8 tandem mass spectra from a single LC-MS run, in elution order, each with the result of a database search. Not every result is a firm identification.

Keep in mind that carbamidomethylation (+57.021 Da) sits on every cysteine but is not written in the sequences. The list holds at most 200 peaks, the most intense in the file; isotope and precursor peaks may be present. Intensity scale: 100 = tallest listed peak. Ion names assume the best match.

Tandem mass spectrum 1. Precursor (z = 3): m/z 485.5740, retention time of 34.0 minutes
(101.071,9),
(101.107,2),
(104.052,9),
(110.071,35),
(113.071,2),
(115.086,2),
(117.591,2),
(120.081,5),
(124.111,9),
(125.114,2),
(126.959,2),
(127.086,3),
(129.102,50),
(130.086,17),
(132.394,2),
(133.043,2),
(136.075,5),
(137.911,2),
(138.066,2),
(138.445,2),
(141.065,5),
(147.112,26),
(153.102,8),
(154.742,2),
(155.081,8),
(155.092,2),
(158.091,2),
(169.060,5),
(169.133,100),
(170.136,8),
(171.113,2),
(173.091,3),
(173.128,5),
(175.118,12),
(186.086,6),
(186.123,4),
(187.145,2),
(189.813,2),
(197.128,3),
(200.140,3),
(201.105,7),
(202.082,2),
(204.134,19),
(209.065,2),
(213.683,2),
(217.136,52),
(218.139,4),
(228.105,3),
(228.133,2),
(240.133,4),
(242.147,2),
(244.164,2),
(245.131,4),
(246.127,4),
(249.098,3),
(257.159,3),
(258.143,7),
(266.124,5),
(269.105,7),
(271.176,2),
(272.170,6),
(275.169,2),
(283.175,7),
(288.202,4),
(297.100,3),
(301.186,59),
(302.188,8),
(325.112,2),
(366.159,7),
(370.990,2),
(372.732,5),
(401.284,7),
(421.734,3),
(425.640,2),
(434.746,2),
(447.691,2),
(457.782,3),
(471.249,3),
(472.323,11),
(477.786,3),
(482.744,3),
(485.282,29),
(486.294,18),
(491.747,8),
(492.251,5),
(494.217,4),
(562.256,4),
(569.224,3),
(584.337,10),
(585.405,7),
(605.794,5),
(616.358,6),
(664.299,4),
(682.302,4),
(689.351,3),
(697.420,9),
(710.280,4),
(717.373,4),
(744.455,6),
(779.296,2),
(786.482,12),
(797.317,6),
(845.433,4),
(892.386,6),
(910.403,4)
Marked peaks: nothing assigned
Peptide matches: unknown

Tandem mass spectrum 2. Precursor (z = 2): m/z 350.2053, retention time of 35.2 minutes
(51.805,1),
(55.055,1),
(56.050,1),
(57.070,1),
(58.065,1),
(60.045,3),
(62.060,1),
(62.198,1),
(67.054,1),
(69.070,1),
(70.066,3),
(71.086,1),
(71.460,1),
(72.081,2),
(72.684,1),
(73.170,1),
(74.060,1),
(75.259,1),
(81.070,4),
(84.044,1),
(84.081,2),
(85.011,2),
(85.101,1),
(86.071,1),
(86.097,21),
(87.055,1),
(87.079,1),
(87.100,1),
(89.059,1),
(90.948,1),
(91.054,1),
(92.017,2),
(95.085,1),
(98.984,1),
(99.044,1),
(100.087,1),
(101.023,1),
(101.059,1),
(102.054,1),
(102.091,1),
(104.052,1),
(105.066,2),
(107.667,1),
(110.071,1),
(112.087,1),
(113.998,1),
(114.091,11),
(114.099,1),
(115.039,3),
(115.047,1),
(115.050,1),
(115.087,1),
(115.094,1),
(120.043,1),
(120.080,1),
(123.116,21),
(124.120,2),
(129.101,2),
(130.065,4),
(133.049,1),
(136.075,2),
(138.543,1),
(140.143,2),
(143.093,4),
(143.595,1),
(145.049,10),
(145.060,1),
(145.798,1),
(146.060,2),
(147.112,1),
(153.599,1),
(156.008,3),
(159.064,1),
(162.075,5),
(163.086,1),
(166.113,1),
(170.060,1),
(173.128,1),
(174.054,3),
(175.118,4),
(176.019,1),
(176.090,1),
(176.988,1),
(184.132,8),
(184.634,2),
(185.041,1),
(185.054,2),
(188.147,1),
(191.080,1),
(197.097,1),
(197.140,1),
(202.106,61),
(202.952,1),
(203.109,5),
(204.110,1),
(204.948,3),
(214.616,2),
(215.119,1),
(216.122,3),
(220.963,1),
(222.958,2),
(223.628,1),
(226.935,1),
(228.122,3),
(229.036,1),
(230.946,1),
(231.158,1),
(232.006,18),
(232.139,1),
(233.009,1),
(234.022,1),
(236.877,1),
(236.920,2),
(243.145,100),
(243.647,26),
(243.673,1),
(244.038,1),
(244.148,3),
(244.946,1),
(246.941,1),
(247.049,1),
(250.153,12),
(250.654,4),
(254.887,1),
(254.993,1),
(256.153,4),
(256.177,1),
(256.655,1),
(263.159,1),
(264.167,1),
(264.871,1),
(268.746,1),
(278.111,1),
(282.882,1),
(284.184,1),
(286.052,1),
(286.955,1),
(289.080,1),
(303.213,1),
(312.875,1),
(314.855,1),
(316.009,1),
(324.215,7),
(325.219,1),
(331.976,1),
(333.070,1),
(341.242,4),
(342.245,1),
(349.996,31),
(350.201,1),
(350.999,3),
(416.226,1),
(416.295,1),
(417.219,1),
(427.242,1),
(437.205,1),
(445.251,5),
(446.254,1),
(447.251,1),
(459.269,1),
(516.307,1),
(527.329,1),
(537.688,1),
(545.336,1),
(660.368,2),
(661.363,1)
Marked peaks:
m/z 70.066: imm(P)
m/z 60.045: imm(S)
m/z 129.101: y1-H2O
m/z 72.081: imm(V)
m/z 84.081: imm(K-NH3)
m/z 173.128: a2
m/z 74.060: a1
m/z 147.112: y1
Peptide matches:
1. TVSAPPK | very low, 25%

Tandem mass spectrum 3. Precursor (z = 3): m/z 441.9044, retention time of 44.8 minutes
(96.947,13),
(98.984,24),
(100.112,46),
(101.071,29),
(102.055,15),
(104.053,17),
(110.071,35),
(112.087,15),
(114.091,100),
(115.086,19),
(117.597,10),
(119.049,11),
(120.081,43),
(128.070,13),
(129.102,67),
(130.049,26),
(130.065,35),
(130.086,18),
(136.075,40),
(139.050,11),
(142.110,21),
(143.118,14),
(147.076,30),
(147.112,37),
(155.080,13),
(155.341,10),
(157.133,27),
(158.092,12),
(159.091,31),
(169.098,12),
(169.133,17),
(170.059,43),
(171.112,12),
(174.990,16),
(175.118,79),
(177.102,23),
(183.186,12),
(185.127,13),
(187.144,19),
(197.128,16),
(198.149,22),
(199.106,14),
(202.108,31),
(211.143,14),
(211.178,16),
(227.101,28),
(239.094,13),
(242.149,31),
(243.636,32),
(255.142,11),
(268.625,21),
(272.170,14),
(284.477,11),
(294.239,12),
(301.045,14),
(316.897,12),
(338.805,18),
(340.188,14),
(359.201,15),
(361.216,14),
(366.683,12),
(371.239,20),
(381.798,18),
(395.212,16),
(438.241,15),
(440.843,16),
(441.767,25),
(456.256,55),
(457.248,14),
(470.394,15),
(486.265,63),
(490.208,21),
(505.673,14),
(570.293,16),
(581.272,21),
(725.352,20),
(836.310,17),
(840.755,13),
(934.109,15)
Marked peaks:
m/z 175.118: y1
m/z 486.265: y4
m/z 243.636: y4²⁺
m/z 159.091: imm(W)
m/z 725.352: b6
m/z 112.087: imm(R-NH3)
m/z 158.092: y1-NH3
Peptide matches:
1. KPDPTWLPVDR | moderate, 70%

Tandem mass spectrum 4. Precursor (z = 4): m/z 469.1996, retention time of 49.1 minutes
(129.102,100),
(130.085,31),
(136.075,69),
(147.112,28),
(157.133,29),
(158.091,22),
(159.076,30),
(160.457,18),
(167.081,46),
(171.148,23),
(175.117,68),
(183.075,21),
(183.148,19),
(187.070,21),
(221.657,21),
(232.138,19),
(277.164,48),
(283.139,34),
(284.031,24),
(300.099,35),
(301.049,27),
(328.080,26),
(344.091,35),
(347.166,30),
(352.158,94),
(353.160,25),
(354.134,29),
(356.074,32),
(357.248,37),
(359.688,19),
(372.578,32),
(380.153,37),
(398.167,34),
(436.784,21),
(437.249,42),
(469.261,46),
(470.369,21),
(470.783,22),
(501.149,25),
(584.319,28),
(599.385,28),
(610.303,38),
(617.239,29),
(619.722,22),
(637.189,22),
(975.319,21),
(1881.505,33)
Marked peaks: nothing assigned
Peptide matches: none found

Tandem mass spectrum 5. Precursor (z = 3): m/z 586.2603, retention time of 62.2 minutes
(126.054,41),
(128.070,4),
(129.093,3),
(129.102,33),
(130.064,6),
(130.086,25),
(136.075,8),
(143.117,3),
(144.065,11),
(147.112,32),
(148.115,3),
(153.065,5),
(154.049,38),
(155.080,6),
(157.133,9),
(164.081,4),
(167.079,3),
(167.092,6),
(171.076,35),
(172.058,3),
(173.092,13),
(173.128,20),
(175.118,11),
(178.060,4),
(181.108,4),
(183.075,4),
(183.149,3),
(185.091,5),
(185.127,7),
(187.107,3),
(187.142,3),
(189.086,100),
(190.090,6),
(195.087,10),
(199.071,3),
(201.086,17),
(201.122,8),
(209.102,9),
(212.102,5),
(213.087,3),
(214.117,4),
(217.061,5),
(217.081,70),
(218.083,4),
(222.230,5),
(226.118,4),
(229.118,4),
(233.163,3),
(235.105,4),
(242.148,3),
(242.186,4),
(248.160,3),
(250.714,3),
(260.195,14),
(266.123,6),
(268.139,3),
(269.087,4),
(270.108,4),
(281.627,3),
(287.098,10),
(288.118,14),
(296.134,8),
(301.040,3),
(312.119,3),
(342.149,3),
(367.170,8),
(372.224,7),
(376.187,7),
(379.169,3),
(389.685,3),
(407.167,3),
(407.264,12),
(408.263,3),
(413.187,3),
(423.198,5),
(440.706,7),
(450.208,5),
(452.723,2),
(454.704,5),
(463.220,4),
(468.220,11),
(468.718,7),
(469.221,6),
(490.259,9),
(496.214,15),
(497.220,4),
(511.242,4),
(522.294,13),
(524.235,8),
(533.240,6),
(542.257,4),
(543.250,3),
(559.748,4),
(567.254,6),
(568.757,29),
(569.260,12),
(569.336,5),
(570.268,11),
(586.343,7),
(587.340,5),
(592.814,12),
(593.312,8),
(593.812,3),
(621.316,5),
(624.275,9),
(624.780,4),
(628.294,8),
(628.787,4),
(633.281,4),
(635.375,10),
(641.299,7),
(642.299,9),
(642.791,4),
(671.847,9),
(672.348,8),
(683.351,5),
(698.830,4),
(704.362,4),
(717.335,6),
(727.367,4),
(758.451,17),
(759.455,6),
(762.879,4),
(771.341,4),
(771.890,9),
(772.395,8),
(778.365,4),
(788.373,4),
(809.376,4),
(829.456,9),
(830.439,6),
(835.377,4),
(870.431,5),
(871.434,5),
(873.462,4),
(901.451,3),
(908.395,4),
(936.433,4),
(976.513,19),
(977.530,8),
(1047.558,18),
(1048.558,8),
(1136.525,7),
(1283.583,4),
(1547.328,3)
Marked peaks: nothing assigned
Peptide matches: unknown

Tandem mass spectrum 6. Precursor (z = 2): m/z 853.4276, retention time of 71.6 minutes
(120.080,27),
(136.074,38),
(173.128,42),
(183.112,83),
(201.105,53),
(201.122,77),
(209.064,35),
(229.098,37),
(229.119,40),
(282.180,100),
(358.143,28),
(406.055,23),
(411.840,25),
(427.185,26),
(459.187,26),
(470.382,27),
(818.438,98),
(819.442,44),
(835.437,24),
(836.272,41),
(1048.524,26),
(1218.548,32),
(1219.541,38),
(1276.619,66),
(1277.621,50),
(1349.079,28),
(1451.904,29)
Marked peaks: nothing assigned
Peptide matches: no confident match

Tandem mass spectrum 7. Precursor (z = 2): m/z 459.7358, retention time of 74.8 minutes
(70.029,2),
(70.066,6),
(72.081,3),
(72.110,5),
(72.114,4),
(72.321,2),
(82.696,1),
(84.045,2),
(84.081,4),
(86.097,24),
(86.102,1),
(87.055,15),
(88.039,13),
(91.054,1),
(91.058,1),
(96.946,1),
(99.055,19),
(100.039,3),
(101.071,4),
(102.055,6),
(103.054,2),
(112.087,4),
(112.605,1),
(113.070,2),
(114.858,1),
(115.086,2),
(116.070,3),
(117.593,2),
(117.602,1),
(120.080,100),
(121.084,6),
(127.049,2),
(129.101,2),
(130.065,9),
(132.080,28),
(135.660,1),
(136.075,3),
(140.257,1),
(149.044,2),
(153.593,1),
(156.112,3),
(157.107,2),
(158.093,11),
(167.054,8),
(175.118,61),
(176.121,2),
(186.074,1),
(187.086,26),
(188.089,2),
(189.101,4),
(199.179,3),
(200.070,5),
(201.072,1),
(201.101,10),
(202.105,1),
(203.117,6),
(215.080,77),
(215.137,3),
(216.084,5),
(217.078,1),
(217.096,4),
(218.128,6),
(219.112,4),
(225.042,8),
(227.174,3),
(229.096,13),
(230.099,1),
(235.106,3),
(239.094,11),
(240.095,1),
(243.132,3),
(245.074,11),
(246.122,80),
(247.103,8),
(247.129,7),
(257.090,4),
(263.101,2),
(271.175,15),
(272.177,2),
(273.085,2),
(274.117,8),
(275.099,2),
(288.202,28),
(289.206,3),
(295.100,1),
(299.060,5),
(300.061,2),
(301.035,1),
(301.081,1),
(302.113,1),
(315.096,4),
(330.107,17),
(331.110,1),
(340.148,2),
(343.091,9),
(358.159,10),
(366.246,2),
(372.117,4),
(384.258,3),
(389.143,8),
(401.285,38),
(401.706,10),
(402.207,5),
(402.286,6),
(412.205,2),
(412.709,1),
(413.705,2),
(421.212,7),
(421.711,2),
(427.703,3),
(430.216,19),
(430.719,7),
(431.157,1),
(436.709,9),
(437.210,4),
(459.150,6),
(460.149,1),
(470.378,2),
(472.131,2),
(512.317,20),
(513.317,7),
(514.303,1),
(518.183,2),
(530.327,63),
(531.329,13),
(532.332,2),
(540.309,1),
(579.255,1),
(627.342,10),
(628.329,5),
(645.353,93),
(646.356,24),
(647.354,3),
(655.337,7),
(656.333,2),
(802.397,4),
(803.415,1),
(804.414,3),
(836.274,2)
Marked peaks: nothing assigned
Peptide matches: no confident match

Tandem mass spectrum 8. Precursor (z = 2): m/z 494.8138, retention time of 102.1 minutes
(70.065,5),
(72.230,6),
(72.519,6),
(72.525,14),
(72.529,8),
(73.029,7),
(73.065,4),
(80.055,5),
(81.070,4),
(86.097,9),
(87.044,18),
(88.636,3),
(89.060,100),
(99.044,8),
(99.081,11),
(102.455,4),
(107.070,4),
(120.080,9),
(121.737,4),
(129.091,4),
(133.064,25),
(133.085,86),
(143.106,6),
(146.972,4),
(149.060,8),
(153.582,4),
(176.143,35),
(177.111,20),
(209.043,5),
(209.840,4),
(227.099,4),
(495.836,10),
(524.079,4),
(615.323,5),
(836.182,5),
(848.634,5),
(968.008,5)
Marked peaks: nothing assigned
Peptide matches: unassigned

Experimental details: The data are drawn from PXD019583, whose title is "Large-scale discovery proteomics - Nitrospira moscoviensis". The sample under study is from Nitrospira moscoviensis. Experimental condition: run type: fraction series; strain: M-1; genome: NZ_CP011801.1; material: cells; medium: NOB mineral salts medium with nitrite; setting: membrane bioreactor, steady state; extract: soluble protein fraction, high pH reversed-phase fractionated; fraction: high pH fraction 4. The enzyme used for digestion was trypsin. MS used: Q Exactive.